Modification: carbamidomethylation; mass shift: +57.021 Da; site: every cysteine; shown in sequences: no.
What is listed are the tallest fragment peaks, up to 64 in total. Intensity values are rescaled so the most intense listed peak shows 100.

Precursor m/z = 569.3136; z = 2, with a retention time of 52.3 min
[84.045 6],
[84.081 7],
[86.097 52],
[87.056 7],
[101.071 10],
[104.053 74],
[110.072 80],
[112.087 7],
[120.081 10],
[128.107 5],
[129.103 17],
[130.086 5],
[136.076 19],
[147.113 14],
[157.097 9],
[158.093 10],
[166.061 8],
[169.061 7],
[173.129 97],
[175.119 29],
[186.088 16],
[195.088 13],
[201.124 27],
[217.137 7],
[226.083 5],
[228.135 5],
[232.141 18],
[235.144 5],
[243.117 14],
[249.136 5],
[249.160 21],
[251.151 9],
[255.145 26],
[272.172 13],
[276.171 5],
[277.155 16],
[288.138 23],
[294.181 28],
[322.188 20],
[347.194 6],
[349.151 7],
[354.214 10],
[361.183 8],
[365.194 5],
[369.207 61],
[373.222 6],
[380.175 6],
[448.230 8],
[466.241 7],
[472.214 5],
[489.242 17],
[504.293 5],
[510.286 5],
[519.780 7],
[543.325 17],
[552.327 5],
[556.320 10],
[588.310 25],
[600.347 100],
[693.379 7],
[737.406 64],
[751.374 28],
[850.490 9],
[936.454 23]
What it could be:
  VGMIHGGLTPR: almost certain, 99%
Mods: none
Molecular formula: C49H84N16O13S
Precursor error: +0.2 ppm
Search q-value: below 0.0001
Organism: Staphylococcus aureus
Observed mass: 1136.613 Da
Stretches of unproven order: G7-L8
Interpreted peaks:
- immonium L/I, 86.097
- immonium M, 104.053
- immonium H, 110.072
- immonium R-NH3, 112.087
- a2, 129.103
- b2, 157.097
- y1-NH3, 158.093
- y1, 175.119
- int HG, 195.088
- int GGL, 228.135
- int IH, 251.151
- y2-NH3, 255.145
- y2, 272.172
- b3, 288.138
- int IHGG, 365.194
- y7 2+, 369.207
- y3, 373.222
- y10 2+, 519.780
- y5, 543.325
- y6, 600.347
- y7, 737.406
- y8, 850.490

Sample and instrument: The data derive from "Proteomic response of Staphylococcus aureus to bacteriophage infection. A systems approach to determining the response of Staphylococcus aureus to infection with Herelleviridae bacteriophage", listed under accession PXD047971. The material is from Staphylococcus aureus. Sample conditions: strain: SA191REV (sequence type 239); material: cells; medium: LB. Digestion of the proteins employed trypsin. Source instrument: Q Exactive HF.